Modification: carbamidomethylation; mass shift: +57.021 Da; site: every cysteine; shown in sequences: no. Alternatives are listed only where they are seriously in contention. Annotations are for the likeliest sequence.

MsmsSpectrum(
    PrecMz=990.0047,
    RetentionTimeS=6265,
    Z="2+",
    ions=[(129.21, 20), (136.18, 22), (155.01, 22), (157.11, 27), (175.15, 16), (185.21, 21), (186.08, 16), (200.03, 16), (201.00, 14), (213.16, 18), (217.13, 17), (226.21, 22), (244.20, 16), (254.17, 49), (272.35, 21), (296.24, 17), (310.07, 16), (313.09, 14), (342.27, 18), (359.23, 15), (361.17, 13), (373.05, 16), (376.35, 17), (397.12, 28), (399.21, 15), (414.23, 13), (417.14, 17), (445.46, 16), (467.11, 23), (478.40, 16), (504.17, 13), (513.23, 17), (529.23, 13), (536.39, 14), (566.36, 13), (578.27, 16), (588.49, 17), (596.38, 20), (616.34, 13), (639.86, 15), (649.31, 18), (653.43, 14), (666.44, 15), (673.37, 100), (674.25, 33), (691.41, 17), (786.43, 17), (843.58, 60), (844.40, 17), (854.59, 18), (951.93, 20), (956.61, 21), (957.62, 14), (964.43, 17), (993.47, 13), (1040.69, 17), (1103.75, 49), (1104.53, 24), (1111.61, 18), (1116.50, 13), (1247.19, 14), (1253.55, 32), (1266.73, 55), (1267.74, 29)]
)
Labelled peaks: 175.15 y1; 673.37 y5; 786.43 y6; 843.58 y7; 956.61 y8; 1103.75 y9; 1266.73 y10; 157.11 b2; 244.20 b3; 226.21 b3-H2O; 596.38 b7-H2O; 129.21 a2; 529.23 a6; 136.18 imm Y; 674.25 y5 isotope; 844.40 y7 isotope; 957.62 y8 isotope; 1267.74 y10 isotope
Possible peptides:
* GVSSEPGVYFLGLPWQSR (prob. 99%)
Mods: none
Calculated mass: 1977.9949 Da
Matched intensity: 40%
Bond coverage: 9 of 17
Protein: Flavin-containing monooxygenase FMO (MSMEI_1641, I7FGZ2)
Neutral mass: 1977.995 Da

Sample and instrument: Sample from Mycolicibacterium smegmatis. Conditions of this sample: material: whole cells; medium: Middlebrook 7H9; time: mid-exponential phase (OD600 0.8); genotype: wild type. The sample was digested using trypsin. The mass spectrometer was Orbitrap Fusion. Fragment masses are of low resolution, good to about 0.5 m/z.